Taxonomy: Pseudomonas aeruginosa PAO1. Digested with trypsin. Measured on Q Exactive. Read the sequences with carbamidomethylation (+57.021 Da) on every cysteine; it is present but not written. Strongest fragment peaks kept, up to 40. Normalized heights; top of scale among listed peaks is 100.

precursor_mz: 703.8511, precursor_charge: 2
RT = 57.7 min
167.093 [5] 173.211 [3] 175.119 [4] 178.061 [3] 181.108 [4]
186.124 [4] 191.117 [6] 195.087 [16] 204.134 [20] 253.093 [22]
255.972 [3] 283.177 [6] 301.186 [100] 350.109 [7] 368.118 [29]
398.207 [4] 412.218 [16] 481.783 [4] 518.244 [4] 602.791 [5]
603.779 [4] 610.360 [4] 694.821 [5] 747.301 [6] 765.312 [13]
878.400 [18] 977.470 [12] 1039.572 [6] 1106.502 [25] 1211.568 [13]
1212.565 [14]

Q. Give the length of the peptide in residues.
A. Residues: 13.

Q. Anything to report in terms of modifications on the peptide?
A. No, none to report.

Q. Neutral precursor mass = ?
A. 1405.688 Da, which is the difference m/z − 1.00728 multiplied by 2.

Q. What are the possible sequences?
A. HDDPNSVLVEPGK
Conf.: confident

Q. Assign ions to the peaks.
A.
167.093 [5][unknown] 173.211 [3][unknown] 175.119 [4][unknown] 178.061 [3][unknown] 181.108 [4][unknown]
186.124 [4][y2-H2O] 191.117 [6][unknown] 195.087 [16][unknown] 204.134 [20][y2] 253.093 [22][b2]
255.972 [3][unknown] 283.177 [6][y3-H2O] 301.186 [100][y3] 350.109 [7][b3-H2O] 368.118 [29][b3]
398.207 [4][unknown] 412.218 [16][y4-H2O] 481.783 [4][unknown] 518.244 [4][unknown] 602.791 [5][unknown]
603.779 [4][unknown] 610.360 [4][unknown] 694.821 [5][unknown] 747.301 [6][b7-H2O] 765.312 [13][b7]
878.400 [18][b8] 977.470 [12][b9] 1039.572 [6][y10] 1106.502 [25][b10] 1211.568 [13][unknown]
1212.565 [14][unknown]

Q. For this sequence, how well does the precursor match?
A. We calculate m/z 703.8492, so the error is +2.8 ppm.

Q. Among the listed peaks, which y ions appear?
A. y2, y3 and y10.